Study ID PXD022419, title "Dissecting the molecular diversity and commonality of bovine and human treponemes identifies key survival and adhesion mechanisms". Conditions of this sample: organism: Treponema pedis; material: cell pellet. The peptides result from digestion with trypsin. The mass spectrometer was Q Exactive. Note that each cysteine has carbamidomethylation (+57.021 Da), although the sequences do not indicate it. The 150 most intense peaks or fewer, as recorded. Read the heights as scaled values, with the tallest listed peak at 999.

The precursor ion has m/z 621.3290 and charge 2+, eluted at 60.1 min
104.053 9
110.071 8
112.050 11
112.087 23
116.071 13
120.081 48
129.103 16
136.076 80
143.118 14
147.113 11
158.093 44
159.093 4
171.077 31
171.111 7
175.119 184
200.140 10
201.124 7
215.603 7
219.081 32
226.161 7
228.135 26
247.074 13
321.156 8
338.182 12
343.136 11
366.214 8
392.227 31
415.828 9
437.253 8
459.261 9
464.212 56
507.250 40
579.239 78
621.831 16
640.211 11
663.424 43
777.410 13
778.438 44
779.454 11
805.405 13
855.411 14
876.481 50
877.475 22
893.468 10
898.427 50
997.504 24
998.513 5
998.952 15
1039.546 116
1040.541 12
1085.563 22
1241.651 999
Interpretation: GGIVDDLLVYR and a sodium ion in place of a proton (+21.982 Da), position not fixed by the fragments [90%]
Observed mass: 1240.643 Da
Fragment ions:
112.09 imm. R-NH3
136.08 imm. Y
158.09 y(1)-NH3
175.12 y(1)
200.14 a(3)
228.14 b(3)
321.16 y(2)-NH3
338.18 y(2)
437.25 y(3)
464.21 b(5)
579.24 b(6)
663.42 y(5)
777.41 a(8)
778.44 y(6)
805.41 b(8)
898.43 y(7)-NH3
997.50 y(8)-NH3
998.51 y(8)-NH3+i
1241.65 p